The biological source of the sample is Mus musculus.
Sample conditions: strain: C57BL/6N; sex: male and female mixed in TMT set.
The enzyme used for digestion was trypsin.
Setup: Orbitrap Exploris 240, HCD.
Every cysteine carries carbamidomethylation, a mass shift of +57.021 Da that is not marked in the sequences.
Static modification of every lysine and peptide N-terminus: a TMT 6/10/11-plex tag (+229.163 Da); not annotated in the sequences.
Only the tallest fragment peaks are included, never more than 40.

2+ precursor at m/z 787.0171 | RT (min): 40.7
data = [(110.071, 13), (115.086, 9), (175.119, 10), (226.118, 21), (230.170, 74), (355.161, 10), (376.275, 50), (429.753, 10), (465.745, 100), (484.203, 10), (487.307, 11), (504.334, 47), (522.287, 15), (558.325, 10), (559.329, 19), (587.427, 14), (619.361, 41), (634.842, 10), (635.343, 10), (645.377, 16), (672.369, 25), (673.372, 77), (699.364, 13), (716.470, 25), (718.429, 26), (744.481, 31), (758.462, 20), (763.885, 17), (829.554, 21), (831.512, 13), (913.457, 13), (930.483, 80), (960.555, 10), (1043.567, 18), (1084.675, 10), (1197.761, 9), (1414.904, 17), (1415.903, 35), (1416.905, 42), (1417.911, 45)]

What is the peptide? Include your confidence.
KELPSALK (99%)

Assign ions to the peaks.
376.275 y1
744.481 y5
587.427 b1
716.470 b2
829.554 b3
1084.675 b6
1197.761 b7
230.170 cleaved tag

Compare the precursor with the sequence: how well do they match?
Against the calculated m/z of 787.0182, the error is -1.4 ppm.